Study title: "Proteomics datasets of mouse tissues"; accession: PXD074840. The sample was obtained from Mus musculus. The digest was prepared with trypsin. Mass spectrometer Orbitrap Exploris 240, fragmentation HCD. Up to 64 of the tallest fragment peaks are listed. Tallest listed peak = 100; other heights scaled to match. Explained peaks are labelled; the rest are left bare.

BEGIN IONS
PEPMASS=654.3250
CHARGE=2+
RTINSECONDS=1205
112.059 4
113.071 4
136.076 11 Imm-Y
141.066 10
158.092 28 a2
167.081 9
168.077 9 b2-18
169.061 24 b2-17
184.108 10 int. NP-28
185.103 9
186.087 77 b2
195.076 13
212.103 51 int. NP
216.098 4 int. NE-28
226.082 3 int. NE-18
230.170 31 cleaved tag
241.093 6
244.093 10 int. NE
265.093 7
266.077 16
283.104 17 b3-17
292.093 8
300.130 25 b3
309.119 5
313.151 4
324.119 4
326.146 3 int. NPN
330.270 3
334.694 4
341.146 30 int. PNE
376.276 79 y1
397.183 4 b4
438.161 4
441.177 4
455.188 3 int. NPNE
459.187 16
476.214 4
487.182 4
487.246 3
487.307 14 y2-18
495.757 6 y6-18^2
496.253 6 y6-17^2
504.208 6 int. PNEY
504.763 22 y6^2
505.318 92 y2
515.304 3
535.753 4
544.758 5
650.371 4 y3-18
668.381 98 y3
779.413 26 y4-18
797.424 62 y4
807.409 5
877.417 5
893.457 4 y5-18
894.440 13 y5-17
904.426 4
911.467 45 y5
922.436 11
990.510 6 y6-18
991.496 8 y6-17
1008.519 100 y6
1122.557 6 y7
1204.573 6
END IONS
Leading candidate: NANPNEYEK[TMT6plex]
Est. probability: 0.99
Next best: -
Mods: a TMT 6/10/11-plex tag on K9
Chemical formula: C53[13C]4H87N14[15N]O20
Theoretical neutral mass: 1306.6356 Da
Protein: Myosin-binding protein C, slow-type (Mybpc1, A0A571BEN1)
Residues: 203-211
Organism: Mus musculus
Observed mass: 1306.635 Da